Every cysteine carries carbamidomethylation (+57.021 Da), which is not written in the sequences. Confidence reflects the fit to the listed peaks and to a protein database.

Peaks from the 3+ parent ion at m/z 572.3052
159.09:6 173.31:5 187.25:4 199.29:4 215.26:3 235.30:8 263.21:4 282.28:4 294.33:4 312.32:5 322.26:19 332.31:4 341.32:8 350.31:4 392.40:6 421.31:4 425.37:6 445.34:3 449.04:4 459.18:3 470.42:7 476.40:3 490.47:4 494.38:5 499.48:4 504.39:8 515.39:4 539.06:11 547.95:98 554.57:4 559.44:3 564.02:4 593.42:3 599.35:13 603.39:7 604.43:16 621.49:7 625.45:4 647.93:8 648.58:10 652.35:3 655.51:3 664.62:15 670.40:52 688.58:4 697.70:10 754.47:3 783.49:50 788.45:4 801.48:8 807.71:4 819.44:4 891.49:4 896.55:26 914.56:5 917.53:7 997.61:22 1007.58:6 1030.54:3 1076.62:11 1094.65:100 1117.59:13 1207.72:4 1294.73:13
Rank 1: TGYVSLPTLIAEEHGK
Estimated confidence: 0.99
Alternatives: none in contention
Modifications: none
Formula: C77H123N19O25
Theoretical neutral mass: 1713.8938 Da
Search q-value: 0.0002
Observed mass: 1713.894 Da
Order not shown by the fragments: H14-K16
What each peak is:
- b2, 159.09
- y2-NH3, 187.25
- b3, 322.26
- y3, 341.32
- y7++, 392.40
- b4, 421.31
- y8++, 449.04
- y4, 470.42
- y9++, 499.48
- y10-H2O++ or y15+++, 539.06
- y10++, 547.95
- a6, 593.42
- y5, 599.35
- b6-H2O, 603.39
- y11++, 604.43
- b6, 621.49
- y12++, 647.93
- y6-H2O, 652.35
- y6, 670.40
- y13++, 697.70
- y7, 783.49
- b8-H2O, 801.48
- y15++, 807.71
- b8, 819.44
- y8, 896.55
- b9-H2O, 914.56
- y9, 997.61
- y10-H2O, 1076.62
- y10, 1094.65
- y11, 1207.72
- y12, 1294.73

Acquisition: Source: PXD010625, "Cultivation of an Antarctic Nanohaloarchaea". Sample details: run type: fraction series; organism: Candidatus Nanohaloarchaeum antarcticus with Halorubrum lacusprofundi (enrichment co-culture); material: cells (whole cell protein extract); extract: SDS-PAGE gel slice, in-gel trypsin digest; fraction: gel slice 95-175 kDa. Protease: trypsin. Spectrometer: Orbitrap Fusion Lumos. The fragment scans are low resolution (about ±0.5 m/z).